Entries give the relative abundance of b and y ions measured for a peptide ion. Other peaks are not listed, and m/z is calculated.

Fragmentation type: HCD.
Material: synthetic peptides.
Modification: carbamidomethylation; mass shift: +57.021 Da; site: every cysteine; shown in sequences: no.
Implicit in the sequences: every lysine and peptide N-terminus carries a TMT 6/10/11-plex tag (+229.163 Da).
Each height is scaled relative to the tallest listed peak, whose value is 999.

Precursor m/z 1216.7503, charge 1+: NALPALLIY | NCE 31
344.2131[80] [b(1)]
415.2502[509] [b(2)]
528.3343[999] [b(3)]
625.3871[50] [b(4)]
689.4232[50] [y(6)]
696.4242[310] [b(5)]
802.5073[10] [y(7)]
809.5082[440] [b(6)]
922.5923[440] [b(7)]
1035.6764[170] [b(8)]

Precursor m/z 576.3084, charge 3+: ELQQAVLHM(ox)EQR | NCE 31
175.1190[150] [y(1)]
303.1775[410] [y(2)]
358.6609[509] [y(5)^2]
359.2128[100] [b(1)]
415.2029[280] [y(6)^2]
432.2201[170] [y(3)]
464.7371[100] [y(7)^2]
472.2969[290] [b(2)]
500.2556[60] [y(8)^2]
574.8349[190] [b(8)^2]
579.2555[320] [y(4)]
600.3555[619] [b(3)]
648.3526[110] [b(9)^2]
712.8739[250] [b(10)^2]
716.3145[669] [y(5)]
728.4140[490] [b(4)]
776.9032[30] [b(11)^2]
799.4511[999] [b(5)]
829.3985[649] [y(6)]
898.5195[719] [b(6)]
928.4669[220] [y(7)]
999.5040[90] [y(8)]
1011.6036[350] [b(7)]
1127.5626[30] [y(9)]

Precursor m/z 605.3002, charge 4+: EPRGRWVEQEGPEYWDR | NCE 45
175.1190[999] [y(1)]
275.8346[40] [b(5)^3]
290.1459[130] [y(2)]
306.6870[50] [b(3)^2]
337.8611[10] [b(6)^3]
359.2128[859] [b(1)]
370.8839[10] [b(7)^3]
413.2483[60] [b(5)^2]
413.8980[80] [b(8)^3]
456.2656[20] [b(2)]
456.5842[30] [b(9)^3]
476.2252[180] [y(3)]
499.5984[30] [b(10)^3]
506.2879[20] [b(6)^2]
518.6056[50] [b(11)^3]
550.9565[10] [b(12)^3]
620.3434[120] [b(8)^2]
639.2885[250] [y(4)]
669.3881[10] [b(4)]
684.3727[20] [b(9)^2]
687.3293[10] [y(16)^3]
748.8940[30] [b(10)^2]
768.3311[120] [y(5)]
777.4047[30] [b(11)^2]
865.3839[70] [y(6)]
922.4053[60] [y(7)]
1051.4480[20] [y(8)]

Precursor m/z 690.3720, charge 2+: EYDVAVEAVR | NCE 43
175.1190[999] [y(1)]
274.1874[80] [y(2)]
345.2245[360] [y(3)]
359.2128[370] [b(1)]
474.2671[60] [y(4)]
522.2761[70] [b(2)]
573.3355[50] [y(5)]
637.3031[959] [b(3)]
644.3726[100] [y(6)]
736.3715[589] [b(4)]
743.4410[460] [y(7)]
807.4086[869] [b(5)]
858.4680[60] [y(8)]
906.4770[190] [b(6)]
1021.5313[150] [y(9)]
1035.5197[150] [b(7)]

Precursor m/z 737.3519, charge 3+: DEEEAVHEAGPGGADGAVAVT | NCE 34
110.0706[194] [H immonium]
120.0655[61] [y(1)]
219.1339[102] [y(2)]
345.1971[418] [b(1)]
474.2397[41] [b(2)]
520.2484[173] [b(7)^2]
584.7696[214] [b(8)^2]
603.2823[51] [b(3)]
620.2881[214] [b(9)^2]
648.7989[612] [b(10)^2]
697.3253[82] [b(11)^2]
725.8360[357] [b(12)^2]
732.3250[82] [b(4)]
754.3467[846] [b(13)^2]
789.8653[255] [b(14)^2]
803.3621[133] [b(5)]
847.3788[285] [b(15)^2]
875.8895[928] [b(16)^2]
902.4305[357] [b(6)]
911.4081[999] [b(17)^2]
960.9423[173] [b(18)^2]
996.4608[71] [b(19)^2]
1039.4894[102] [b(7)]
1168.5320[133] [b(8)]
1239.5691[92] [b(9)]
1296.5906[92] [b(10)]

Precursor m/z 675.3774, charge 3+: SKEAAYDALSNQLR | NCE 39
175.1190[360] [y(1)]
288.2030[60] [y(2)]
317.2022[60] [b(1)]
337.7337[40] [b(2)^2]
402.2550[400] [b(3)^2]
416.2616[30] [y(3)]
437.7736[330] [b(4)^2]
473.2921[290] [b(5)^2]
530.3045[50] [y(4)]
554.8238[120] [b(6)^2]
612.3373[999] [b(7)^2]
617.3365[200] [y(5)]
647.8558[490] [b(8)^2]
704.3978[160] [b(9)^2]
730.4206[90] [y(6)]
747.9139[90] [b(10)^2]
801.4577[410] [y(7)]
804.9353[50] [b(11)^2]
854.4650[20] [y(13)^2]
868.9646[20] [b(12)^2]
874.5399[20] [b(4)]
916.4847[130] [y(8)]
925.5067[60] [b(13)^2]
945.5770[20] [b(5)]
1079.5480[70] [y(9)]
1150.5851[60] [y(10)]
1221.6222[50] [y(11)]
1223.6672[40] [b(7)]
1350.6648[20] [y(12)]